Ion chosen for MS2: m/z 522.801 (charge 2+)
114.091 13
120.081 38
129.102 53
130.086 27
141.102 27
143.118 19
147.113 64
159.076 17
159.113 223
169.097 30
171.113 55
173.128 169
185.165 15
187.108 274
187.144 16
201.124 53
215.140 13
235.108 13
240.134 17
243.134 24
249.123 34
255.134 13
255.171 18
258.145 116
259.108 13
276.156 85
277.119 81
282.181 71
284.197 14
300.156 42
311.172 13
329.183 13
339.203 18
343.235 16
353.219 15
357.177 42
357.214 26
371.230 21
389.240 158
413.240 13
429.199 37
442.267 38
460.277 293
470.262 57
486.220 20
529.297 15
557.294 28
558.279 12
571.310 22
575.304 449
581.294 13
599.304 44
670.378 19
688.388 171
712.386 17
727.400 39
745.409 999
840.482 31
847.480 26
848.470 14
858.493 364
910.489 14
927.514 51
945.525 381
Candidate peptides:
1) VSIGLN(deam)ALEK 99%
Mods: deamidation on N6 | Chemical formula: C46H81N11O16 | Intensity explained: 88% | Observed mass: 1043.587 Da
Assignments: 745.41 is y_7; 575.30 is y_5; 945.53 is y_9; 858.49 is y_8; 460.28 is y_4; 187.11 is b_2; 159.11 is a_2; 688.39 is y_6; 173.13 is int. SI-CO; 389.24 is y_3; 258.15 is y_2-H2O; 276.16 is y_2; 282.18 is b_3-H2O; 147.11 is y_1; 171.11 is int. IG; 201.12 is int. SI; 129.10 is y_1-H2O; 927.51 is y_9-H2O; 300.16 is int. LN(deam)A; 357.18 is int. GLN(deam)A; 727.40 is y_7-H2O; 442.27 is y_4-H2O; 429.20 is int. N(deam)ALE; 840.48 is y_8-H2O; 169.10 is b_2-H2O; 557.29 is y_5-H2O; 130.09 is y_1-NH3; 357.21 is b_4; 243.13 is int. LE; 371.23 is y_3-H2O; 670.38 is y_6-H2O; 143.12 is int. IG-CO; 339.20 is b_4-H2O; 284.20 is int. IGL; 413.24 is int. LN(deam)AL; 215.14 is int. LE-CO; 558.28 is y_5-NH3

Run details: The sample originates from Flavobacterium johnsoniae UW101. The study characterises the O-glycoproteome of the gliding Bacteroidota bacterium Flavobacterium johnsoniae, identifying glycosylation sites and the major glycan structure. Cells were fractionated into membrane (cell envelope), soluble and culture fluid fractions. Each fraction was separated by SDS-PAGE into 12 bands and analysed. Sample details: strain: UW101; extract: SDS-PAGE gel bands, trypsin digest. Proteins were digested with trypsin. Acquisition instrument: Orbitrap Fusion Lumos.